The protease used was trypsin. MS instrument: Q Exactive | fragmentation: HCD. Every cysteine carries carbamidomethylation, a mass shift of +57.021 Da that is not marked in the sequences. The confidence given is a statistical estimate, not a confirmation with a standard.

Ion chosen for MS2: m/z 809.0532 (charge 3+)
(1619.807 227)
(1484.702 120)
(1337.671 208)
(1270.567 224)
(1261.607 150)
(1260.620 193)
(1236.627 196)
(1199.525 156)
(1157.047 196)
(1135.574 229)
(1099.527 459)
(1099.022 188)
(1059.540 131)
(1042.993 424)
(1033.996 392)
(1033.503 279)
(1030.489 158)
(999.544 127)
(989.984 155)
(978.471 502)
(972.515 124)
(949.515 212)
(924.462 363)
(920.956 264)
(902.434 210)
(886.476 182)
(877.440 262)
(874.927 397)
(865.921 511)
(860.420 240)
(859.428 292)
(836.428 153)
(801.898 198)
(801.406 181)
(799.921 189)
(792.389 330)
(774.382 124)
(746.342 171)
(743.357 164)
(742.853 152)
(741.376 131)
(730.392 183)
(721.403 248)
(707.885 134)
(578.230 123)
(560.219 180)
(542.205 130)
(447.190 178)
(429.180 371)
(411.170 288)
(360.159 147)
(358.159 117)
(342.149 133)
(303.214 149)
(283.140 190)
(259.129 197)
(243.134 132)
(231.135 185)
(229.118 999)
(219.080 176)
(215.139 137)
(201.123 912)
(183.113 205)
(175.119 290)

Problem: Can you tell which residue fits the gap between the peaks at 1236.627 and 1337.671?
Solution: Between the peaks lies a gap of 101.044, matching threonine (T), for which the residue mass is 101.048.

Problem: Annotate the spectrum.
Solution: {"175.119": "y1", "303.214": "y2", "721.403": "y6", "836.428": "y7", "949.515": "y8", "1135.574": "y10", "1236.627": "y11", "1337.671": "y12", "1619.807": "y15", "874.927": "y16^2", "924.462": "y17^2", "989.984": "y18^2", "1033.503": "y19^2", "1099.022": "y20^2", "229.118": "b2", "360.159": "b3", "447.190": "b4", "578.230": "b5", "801.406": "y15-H2O^2", "801.898": "y15-NH3^2", "865.921": "y16-H2O^2", "342.149": "b3-H2O", "429.180": "b4-H2O", "560.219": "b5-H2O", "201.123": "a2", "215.139": "int. EL-CO", "219.080": "int. MS", "243.134": "int. EL", "283.140": "int. PGQ", "358.159": "int. ELD", "1033.996": "y19^2 isotope", "1099.527": "y20^2 isotope"}

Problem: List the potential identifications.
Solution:
1. EVMSMVEPGQTTGELDAFAEKR [very high, 99%]

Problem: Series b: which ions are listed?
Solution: b2, b3, b4 and b5.

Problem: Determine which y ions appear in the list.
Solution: y1, y2, y6, y7, y8, y10, y11, y12, y15, y16, y17, y18, y19 and y20.

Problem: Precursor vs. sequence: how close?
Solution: Taking 809.0506 as the calculated m/z, the error equals +3.2 ppm.

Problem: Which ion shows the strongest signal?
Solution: The ion observed at m/z 229.118 is b2. It represents the first 2 residues (EV), charge 1+.